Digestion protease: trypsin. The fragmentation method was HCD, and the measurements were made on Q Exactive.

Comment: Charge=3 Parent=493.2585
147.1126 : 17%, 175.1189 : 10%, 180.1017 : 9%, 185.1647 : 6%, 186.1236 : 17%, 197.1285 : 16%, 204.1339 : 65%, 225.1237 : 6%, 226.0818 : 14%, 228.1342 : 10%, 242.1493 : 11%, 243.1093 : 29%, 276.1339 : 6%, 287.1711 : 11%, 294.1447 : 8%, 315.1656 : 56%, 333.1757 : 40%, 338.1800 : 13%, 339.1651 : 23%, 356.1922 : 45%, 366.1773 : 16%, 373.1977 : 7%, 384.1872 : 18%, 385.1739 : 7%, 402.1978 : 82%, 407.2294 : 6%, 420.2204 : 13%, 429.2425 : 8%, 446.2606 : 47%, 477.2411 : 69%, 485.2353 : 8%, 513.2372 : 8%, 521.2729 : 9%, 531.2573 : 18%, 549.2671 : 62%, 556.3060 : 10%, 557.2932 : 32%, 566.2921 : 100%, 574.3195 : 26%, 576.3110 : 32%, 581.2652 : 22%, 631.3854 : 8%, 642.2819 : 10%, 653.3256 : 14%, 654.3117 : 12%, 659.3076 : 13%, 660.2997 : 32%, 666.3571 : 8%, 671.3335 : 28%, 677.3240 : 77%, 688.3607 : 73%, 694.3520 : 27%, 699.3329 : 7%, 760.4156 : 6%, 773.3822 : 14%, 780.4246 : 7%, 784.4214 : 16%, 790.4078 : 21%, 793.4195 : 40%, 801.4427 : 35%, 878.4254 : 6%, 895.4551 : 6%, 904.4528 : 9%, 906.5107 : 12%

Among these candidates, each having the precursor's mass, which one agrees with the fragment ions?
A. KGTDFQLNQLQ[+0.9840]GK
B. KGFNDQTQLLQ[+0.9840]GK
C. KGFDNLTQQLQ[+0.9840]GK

Choice A, KGTDFQLNQLQ[+0.9840]GK. Match counts for b and y ions: 15 for A, 5 for B and 8 for C.

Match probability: 99%
Explained peaks: 147.1126 (y1); 186.1236 (b2); 204.1339 (y2); 228.1342 (LN internal); 242.1493 (QL internal); 243.1093 (NQ internal); 276.1339 (FQ internal); 287.1711 (b3); 315.1656 (y3-H2O); 333.1757 (y3); 339.1651 (b6++); 356.1922 (QLN internal); 384.1872 (b4-H2O); 385.1739 (b4-NH3); 402.1978 (b4); 446.2606 (y4); 485.2353 (NQLQ[+0.9840] internal); 521.2729 (a5); 531.2573 (b5-H2O); 549.2671 (b5); 557.2932 (y5-NH3); 574.3195 (y5); 659.3076 (b6-H2O); 660.2997 (b6-NH3); 671.3335 (y6-NH3); 677.3240 (b6); 688.3607 (y6); 773.3822 (b7-NH3); 784.4214 (y7-NH3); 790.4078 (b7); 801.4427 (y7); 904.4528 (b8)